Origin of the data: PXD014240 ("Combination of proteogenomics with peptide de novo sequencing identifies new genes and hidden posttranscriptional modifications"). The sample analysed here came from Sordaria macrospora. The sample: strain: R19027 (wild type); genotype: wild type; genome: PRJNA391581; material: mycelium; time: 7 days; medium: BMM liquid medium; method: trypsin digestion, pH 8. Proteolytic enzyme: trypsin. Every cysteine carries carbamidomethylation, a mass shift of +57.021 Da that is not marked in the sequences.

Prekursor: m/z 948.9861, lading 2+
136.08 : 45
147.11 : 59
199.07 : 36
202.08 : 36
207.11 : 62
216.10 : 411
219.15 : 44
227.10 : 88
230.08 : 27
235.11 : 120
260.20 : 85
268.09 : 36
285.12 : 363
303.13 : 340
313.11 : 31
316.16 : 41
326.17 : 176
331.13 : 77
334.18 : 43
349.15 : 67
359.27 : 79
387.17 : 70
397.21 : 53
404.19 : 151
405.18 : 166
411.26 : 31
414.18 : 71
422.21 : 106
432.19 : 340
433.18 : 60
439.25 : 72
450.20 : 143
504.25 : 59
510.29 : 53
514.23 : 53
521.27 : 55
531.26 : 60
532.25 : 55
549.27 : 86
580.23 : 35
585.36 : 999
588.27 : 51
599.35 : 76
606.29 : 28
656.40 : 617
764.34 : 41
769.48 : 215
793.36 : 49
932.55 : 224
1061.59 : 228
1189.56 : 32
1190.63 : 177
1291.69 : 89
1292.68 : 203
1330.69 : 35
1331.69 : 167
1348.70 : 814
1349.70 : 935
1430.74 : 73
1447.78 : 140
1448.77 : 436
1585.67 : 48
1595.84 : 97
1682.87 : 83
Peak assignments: y1 +K (147.11), y2 +I (260.20), y3 +V (359.27), y5 +PE (585.36), y6 +A (656.40), y7 +I (769.48), y8 +Y (932.55), y9 +E (1061.59), y10 +E (1190.63), y11 +T (1291.69), y12 +G (1348.70), y13 +V (1447.78), b2 +TN (216.10), b3 +S (303.13), b4 +F (450.20), b5 +V (549.27), b6 +G (606.29), y12-H2O (1330.69), y13-NH3 (1430.74), b2-NH3 (199.07), b3-H2O (285.12), b4-H2O (432.19), b5-H2O (531.26), b5-NH3 (532.25), b6-H2O (588.27), a5 (521.27), NS internal (202.08), SF-CO internal (207.11), PE internal (227.10), SF internal (235.11), SFV-H2O internal (316.16), PEV internal (326.17), SFV internal (334.18), NSF internal (349.15), APEV internal (397.21), PEVI internal (439.25), imm(Y) (136.08), y12 isotope (1349.70)
Best candidate: TNSFVGTEEYIAPEVIK
Probability correct: 99%
PTMs: none; Share of listed intensity explained: 77%; Bond coverage: 14 of 16; Neutral mass: 1895.958 Da